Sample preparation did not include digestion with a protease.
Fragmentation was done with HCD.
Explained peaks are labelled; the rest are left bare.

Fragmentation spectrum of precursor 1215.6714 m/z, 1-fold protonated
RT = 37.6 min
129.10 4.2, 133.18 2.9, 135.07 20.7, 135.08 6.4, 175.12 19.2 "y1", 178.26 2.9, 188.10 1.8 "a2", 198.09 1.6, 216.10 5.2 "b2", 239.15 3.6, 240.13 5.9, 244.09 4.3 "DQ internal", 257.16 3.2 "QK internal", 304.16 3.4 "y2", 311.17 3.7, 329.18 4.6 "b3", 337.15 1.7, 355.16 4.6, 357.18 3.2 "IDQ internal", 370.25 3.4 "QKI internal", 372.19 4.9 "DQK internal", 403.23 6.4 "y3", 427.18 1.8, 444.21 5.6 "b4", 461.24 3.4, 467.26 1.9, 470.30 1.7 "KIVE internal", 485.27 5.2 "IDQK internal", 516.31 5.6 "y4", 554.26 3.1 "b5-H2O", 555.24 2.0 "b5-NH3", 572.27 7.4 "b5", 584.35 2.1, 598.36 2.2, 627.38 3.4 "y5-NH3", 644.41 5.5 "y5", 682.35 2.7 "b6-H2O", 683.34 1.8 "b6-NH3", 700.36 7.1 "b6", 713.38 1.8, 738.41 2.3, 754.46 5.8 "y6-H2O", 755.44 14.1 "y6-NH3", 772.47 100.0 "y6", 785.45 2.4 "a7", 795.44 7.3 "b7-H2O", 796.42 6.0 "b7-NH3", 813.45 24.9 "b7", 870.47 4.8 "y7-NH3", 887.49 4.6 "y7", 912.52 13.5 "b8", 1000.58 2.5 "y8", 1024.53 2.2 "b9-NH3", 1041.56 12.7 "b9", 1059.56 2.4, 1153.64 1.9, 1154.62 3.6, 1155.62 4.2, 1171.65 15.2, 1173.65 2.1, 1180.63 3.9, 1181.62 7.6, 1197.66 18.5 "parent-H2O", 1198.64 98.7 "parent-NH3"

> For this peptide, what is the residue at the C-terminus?
Residue: arginine (R).

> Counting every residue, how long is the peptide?
10 residues.

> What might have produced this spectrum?
NTIDQKIVER
Posterior probability: 99%
Runners-up: none in contention

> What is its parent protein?
Lymphoid-specific helicase (HELLS, Q9NRZ9), residues 726 to 735.

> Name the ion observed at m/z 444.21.
It is b4 at m/z 444.21: the first 4 residues (NTID), charge 1+.